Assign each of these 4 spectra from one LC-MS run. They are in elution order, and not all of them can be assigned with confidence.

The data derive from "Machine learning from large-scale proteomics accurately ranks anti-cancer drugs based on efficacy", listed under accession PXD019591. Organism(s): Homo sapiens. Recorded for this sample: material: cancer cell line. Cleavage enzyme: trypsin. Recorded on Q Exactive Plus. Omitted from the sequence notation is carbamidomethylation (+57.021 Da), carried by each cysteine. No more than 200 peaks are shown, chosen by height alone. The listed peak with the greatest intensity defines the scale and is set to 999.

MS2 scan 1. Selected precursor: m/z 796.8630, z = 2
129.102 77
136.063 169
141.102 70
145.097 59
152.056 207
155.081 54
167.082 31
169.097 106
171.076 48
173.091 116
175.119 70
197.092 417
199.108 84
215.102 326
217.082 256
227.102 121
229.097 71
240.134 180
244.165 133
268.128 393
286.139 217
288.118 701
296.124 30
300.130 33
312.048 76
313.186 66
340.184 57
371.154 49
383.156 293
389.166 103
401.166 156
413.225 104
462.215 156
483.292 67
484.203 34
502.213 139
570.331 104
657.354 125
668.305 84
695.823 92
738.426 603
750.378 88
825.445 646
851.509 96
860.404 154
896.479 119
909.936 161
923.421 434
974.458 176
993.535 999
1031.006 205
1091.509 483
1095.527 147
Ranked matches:
1. [Acetyl]-ATADTPAPASSGLS[Phospho]PK | 98%
Peak identities: y1-H2O (129.102); internal-PA-CO (141.102); internal-TA-CO (145.097); internal-TA-H2O (155.081); internal-PA (169.097); internal-TA (173.091); b2-H2O (197.092); internal-TP (199.108); b2 (215.102); internal-DT (217.082); internal-APA (240.134); y2 (244.165); b3-H2O (268.128); b3 (286.139); internal-TAD (288.118); y3-H3PO4 (313.186); b4-H2O (383.156); internal-TADT (389.166); b4 (401.166); y9-H3PO4(2+) (413.225); y9(2+) (462.215); y5-H3PO4 (483.292); b5-H2O (484.203); b5 (502.213); y7-H3PO4 (657.354); y6 (668.305); y9-H3PO4 (825.445); y10-H3PO4 (896.479); y9 (923.421); y11-H3PO4 (993.535); y11 (1091.509)

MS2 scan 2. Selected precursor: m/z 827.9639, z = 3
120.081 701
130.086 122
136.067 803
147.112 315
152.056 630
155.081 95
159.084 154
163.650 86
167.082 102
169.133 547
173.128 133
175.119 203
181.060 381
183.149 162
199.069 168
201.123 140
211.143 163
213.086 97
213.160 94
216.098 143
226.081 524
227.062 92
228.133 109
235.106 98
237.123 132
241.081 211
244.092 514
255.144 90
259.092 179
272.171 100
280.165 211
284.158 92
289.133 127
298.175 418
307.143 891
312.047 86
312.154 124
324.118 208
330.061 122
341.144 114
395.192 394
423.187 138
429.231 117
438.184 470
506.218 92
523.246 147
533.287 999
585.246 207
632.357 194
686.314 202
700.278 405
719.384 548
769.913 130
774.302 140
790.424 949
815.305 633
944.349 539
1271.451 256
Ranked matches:
1. QDPVTYIS[Phospho]ET[Phospho]DEEDDFMCK | 40%
2. QDPVT[Phospho]YISET[Phospho]DEEDDFMCK | 40%
3. QDPVT[Phospho]YIS[Phospho]ETDEEDDFMCK | 15%
Localization is not certain.
Peak identities (top candidate): imm F (120.081); y1-NH3 (130.086); y1 (147.112); internal-VT-CO (173.128); internal-VT (201.123); internal-DP (213.086); a2 (216.098); b2-H2O (226.081); internal-EE-H2O (241.081); b2 (244.092); internal-EE (259.092); internal-PVT-H2O (280.165); y2-H2O (289.133); internal-PVT (298.175); y2 (307.143); internal-DPV (312.154); b3-NH3 (324.118); b3 (341.144); b4-NH3 (423.187); y3 (438.184); b5-H2O (523.246); y4 (585.246); b6-H2O (686.314); y5 (700.278); y6 (815.305); y7 (944.349); y10-H3PO4 (1271.451)

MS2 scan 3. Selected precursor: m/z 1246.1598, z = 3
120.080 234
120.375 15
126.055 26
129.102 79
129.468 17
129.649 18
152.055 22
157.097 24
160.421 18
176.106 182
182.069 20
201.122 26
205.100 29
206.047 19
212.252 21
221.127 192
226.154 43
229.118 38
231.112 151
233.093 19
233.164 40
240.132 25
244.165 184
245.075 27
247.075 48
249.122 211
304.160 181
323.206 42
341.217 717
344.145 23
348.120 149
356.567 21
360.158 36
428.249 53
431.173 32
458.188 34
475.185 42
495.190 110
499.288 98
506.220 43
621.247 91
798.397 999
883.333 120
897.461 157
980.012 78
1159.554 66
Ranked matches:
1. FTMDLDS[Phospho]DEDFSDFDEKTDDEDFVPSDASPPK | 30%
2. FTMDLDSDEDFS[Phospho]DFDEKTDDEDFVPSDASPPK | 30%
3. FTMDLDSDEDFSDFDEKT[Phospho]DDEDFVPSDASPPK | 25%
Localization is not certain.
Peak identities (top candidate): imm F (120.080); y1-H2O (129.102); internal-DL-CO (201.122); internal-TM-CO (205.100); a2 (221.127); y2-H2O (226.154); internal-DL (229.118); b2-H2O (231.112); internal-TM (233.093); y2 (244.165); internal-DE (245.075); internal-MD (247.075); b2 (249.122); y3-H2O (323.206); y3 (341.217); internal-DLD (344.145); internal-TMD (348.120); internal-MDL (360.158); y4 (428.249); internal-PSDAS (458.188); internal-MDLD (475.185); b4 (495.190); y5 (499.288); y8 (798.397); y9 (897.461); y11 (1159.554)

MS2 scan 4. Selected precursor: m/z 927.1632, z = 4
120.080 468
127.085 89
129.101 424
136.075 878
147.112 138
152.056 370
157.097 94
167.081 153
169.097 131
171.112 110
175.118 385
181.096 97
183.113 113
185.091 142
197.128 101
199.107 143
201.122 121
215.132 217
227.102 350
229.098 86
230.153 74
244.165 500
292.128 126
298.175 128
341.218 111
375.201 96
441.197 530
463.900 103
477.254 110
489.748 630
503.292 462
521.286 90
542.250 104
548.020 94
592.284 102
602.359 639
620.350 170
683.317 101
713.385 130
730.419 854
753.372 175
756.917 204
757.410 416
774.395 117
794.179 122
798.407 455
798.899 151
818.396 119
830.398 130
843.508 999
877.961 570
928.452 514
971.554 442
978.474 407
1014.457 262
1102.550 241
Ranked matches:
1. RKGSDDDGGDS[Phospho]PVQDIDT[Phospho]PEVDLYQLQVNTLR | 35%
2. RKGS[Phospho]DDDGGDS[Phospho]PVQDIDTPEVDLYQLQVNTLR | 10%
3. RKGSDDDGGDS[Phospho]PVQDIDTPEVDLY[Phospho]QLQVNTLR | 10%
4. another sequence or form | 45%
Localization is not certain.
Peak identities (top candidate): imm Y (136.075); y1 (175.118); b4(2+) (215.132); internal-LQV (341.218); internal-PEVD (441.197); y4 (503.292); y5 (602.359); y6-NH3 (713.385); y6 (730.419); y7 (843.508); y8 (971.554)